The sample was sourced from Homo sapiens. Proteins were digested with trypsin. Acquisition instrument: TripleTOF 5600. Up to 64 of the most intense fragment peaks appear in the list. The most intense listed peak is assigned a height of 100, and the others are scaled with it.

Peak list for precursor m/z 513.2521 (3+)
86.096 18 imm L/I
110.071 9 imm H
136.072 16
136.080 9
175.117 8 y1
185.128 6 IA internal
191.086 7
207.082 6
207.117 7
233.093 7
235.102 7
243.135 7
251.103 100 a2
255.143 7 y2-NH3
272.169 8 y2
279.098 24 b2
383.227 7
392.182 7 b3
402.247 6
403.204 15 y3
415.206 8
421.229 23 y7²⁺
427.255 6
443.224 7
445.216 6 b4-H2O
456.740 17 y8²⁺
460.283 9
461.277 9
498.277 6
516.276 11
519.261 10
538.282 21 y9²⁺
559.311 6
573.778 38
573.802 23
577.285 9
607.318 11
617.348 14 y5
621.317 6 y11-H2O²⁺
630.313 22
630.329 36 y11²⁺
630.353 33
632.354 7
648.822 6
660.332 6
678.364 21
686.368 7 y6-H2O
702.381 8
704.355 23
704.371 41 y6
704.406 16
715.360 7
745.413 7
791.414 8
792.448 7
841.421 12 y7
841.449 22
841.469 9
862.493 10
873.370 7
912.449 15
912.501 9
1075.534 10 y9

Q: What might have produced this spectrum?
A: DYIAYAHSTIMPR
Match confidence: confident